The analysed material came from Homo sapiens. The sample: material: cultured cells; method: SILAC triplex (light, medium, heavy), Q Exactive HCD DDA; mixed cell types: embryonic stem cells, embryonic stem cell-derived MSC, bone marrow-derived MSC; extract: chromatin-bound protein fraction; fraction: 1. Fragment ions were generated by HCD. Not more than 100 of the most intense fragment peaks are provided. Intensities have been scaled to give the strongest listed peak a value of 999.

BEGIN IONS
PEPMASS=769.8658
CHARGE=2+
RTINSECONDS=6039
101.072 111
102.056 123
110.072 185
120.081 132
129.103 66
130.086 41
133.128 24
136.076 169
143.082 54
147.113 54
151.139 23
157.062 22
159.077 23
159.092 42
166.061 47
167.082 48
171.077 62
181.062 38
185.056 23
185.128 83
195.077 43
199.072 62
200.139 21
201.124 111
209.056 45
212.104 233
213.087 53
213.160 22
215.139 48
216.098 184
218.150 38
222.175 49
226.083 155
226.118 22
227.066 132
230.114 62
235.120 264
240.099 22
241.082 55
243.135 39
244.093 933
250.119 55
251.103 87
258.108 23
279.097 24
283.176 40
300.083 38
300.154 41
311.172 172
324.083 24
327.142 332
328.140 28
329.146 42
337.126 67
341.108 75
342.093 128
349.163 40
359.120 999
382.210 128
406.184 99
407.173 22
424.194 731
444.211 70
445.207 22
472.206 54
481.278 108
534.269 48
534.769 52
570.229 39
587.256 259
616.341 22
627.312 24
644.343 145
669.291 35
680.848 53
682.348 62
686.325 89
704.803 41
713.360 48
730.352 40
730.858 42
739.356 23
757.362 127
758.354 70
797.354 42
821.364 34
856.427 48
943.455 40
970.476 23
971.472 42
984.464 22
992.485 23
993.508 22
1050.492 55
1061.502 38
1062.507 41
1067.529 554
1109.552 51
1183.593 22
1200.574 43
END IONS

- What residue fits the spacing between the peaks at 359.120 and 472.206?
  The step is 113.086; leucine or isoleucine (L/I) has residue mass 113.084 and matches it.

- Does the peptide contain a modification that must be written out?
  None to report.

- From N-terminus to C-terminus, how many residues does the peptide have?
  A total of 14 residues.

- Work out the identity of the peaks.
    327.142 y3 +HNG
  424.194 y4 +P
  587.256 y5 +Y
  686.325 y6 +V
  757.362 y7 +A
  856.427 y8 +V
  970.476 y9 +N
  1067.529 y10 +P
  534.269 y10++
  244.093 b2 +NE
  359.120 b3 +D
  472.206 b4 +I
  406.184 y4-H2O
  407.173 y4-NH3
  570.229 y5-NH3
  226.083 b2-H2O
  227.066 b2-NH3
  341.108 b3-H2O
  342.093 b3-NH3
  216.098 a2
  444.211 a4
  212.104 int PN
  235.120 int PH
  311.172 int PNV
  349.163 int PHN
  382.210 int PNVA
  481.278 int PNVAV
  644.343 int PNVAVY
  102.056 imm(E)
  110.072 imm(H)
  136.076 imm(Y)
  534.769 y10++ isotope

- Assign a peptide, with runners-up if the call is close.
  NEDIPNVAVYPHNG
Confidence: 0.99

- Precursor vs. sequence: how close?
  +0.6 ppm, based on a calculated m/z of 769.8653.

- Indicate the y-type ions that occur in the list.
  y3, y4, y5, y6, y7, y8, y9 and y10.

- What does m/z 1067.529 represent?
  The ion y10 gives the peak at m/z 1067.529; it corresponds to the last 10 residues (PNVAVYPHNG), charge 1+.

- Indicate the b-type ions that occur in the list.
  b2, b3 and b4.